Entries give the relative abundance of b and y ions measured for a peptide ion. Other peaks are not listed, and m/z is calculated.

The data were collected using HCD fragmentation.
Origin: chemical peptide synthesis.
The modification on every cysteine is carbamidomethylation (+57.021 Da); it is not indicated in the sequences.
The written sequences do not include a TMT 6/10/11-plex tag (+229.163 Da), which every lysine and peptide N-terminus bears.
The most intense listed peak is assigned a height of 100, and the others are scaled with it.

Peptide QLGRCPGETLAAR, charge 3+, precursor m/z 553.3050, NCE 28
	(175.119,100.00) <y1>
	(246.156,4.00) <y2>
	(317.193,10.00) <y3>
	(342.721,87.01) <b4(2+)>
	(358.229,27.00) <b1>
	(407.725,32.01) <y8(2+)>
	(422.737,56.98) <b5(2+)>
	(430.277,14.00) <y4>
	(471.313,13.00) <b2>
	(499.774,7.00) <b7(2+)>
	(531.325,54.00) <y5>
	(564.295,66.99) <b8(2+)>
	(594.301,17.00) <y11(2+)>
	(614.819,39.99) <b9(2+)>
	(650.843,33.01) <y12(2+)>
	(671.361,49.00) <b10(2+)>
	(706.880,96.00) <b11(2+)>
	(717.389,14.00) <y7>
	(742.398,83.98) <b12(2+)>
	(814.442,56.01) <y8>
	(974.472,12.00) <y9>

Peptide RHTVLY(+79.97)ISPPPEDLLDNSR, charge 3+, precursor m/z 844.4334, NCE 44
	(175.119,18.01) <y1>
	(262.151,5.00) <y2>
	(312.693,9.00) <b3(2+)>
	(362.227,42.99) <b4(2+)>
	(376.194,70.02) <y3>
	(386.271,18.01) <b1>
	(418.769,100.00) <b5(2+)>
	(491.221,11.00) <y4>
	(523.330,3.00) <b2>
	(529.759,11.00) <y9(2+)>
	(540.284,66.99) <b6(2+)>
	(578.286,26.00) <y10(2+)>
	(596.826,4.00) <b7(2+)>
	(604.305,9.00) <y5>
	(624.378,3.00) <b3>
	(626.812,2.00) <y11(2+)>
	(640.342,3.00) <b8(2+)>
	(688.868,1.00) <b9(2+)>
	(717.389,33.01) <y6>
	(723.446,10.00) <b4>
	(832.416,15.00) <y7>
	(836.530,7.00) <b5>
	(961.458,8.00) <y8>
	(1058.511,24.00) <y9>
	(1079.560,4.00) <b6>
	(1155.564,13.00) <y10>
	(1252.617,6.00) <y11>
	(1339.649,2.00) <y12>

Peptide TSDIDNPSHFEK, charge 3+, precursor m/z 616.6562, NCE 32
	(331.218,4.00) <b1>
	(376.276,33.01) <y1>
	(395.226,62.01) <y4(2+)>
	(438.742,10.00) <y5(2+)>
	(487.269,37.01) <y6(2+)>
	(505.318,50.98) <y2>
	(533.277,27.00) <b3>
	(544.290,36.01) <y7(2+)>
	(598.791,17.00) <b9(2+)>
	(646.361,11.00) <b4>
	(652.387,100.00) <y3>
	(658.346,12.00) <y9(2+)>
	(672.325,7.00) <b10(2+)>
	(736.846,4.00) <b11(2+)>
	(759.375,3.00) <y11(2+)>
	(761.388,77.98) <b5>
	(789.446,38.99) <y4>
	(875.431,70.02) <b6>
	(972.484,3.00) <b7>
	(973.530,7.00) <y6>
	(1059.516,33.01) <b8>

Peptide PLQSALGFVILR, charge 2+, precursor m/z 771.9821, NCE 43
	(175.119,100.00) <y1>
	(288.203,15.00) <y2>
	(327.223,10.00) <b1>
	(401.287,8.00) <y3>
	(440.307,42.99) <b2>
	(500.355,11.00) <y4>
	(568.366,28.00) <b3>
	(655.398,30.00) <b4>
	(704.445,24.00) <y6>
	(726.435,47.00) <b5>
	(817.529,12.00) <y7>
	(839.519,22.00) <b6>
	(888.567,18.01) <y8>
	(896.540,72.02) <b7>
	(975.599,29.00) <y9>
	(1043.609,41.99) <b8>
	(1103.657,25.00) <y10>
	(1142.677,16.00) <b9>
	(1216.741,15.00) <y11>

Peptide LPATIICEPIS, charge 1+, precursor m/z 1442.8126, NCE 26
	(316.187,2.00) <y3>
	(343.254,12.00) <b1>
	(511.344,5.00) <b3>
	(605.260,2.00) <y5>
	(612.392,10.00) <b4>
	(718.344,1.00) <y6>
	(725.476,29.00) <b5>
	(838.560,37.01) <b6>
	(998.591,22.00) <b7>
	(1100.566,27.00) <y10>
	(1127.633,100.00) <b8>
	(1224.686,6.00) <b9>
	(1337.770,25.00) <b10>

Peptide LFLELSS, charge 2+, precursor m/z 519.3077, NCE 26
	(106.050,6.00) <y1>
	(193.082,30.00) <y2>
	(306.166,2.00) <y3>
	(343.254,2.00) <b1>
	(490.323,8.00) <b2>
	(603.407,12.00) <b3>
	(732.449,100.00) <b4>
	(845.533,56.01) <b5>
	(932.565,3.00) <b6>

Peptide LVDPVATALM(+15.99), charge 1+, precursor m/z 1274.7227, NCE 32
	(279.137,1.00) <y2>
	(343.254,10.00) <b1>
	(442.323,13.00) <b2>
	(557.350,100.00) <b3>
	(654.402,6.00) <b4>
	(718.380,3.00) <y7>
	(753.471,20.00) <b5>
	(824.508,18.99) <b6>
	(925.556,15.00) <b7>
	(996.593,18.01) <b8>
	(1109.677,13.00) <b9>

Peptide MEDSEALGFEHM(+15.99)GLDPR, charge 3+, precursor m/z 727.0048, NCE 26
	(175.119,3.00) <y1>
	(272.172,100.00) <y2>
	(557.304,1.00) <y5>
	(605.280,3.00) <b3>
	(738.337,6.00) <b11(2+)>
	(811.855,5.00) <b12(2+)>
	(821.355,3.00) <b5>
	(840.366,2.00) <b13(2+)>
	(841.398,2.00) <y7>
	(892.392,5.00) <b6>
	(896.908,2.00) <b14(2+)>
	(954.421,97.02) <b15(2+)>
	(1005.476,3.00) <b7>
	(1062.497,3.00) <b8>
	(1209.566,2.00) <b9>
	(1338.609,4.00) <b10>

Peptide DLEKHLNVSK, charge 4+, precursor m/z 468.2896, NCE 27
	(281.692,2.00) <y3(2+)>
	(338.713,2.00) <y4(2+)>
	(345.197,4.00) <b1>
	(361.218,49.00) <b5(3+)>
	(376.276,16.00) <y1>
	(395.255,4.00) <y5(2+)>
	(398.913,28.00) <b6(3+)>
	(428.612,12.00) <y7(3+)>
	(436.927,100.00) <b7(3+)>
	(463.308,70.02) <y2>
	(463.785,26.00) <y6(2+)>
	(469.950,35.01) <b8(3+)>
	(472.794,36.01) <b4(2+)>
	(498.961,5.00) <b9(3+)>
	(509.320,5.00) <y9(3+)>
	(541.324,81.01) <b5(2+)>
	(562.376,26.00) <y3>
	(587.324,5.00) <b3>
	(597.866,11.00) <b6(2+)>
	(654.887,6.00) <b7(2+)>
	(676.419,27.00) <y4>
	(789.503,2.00) <y5>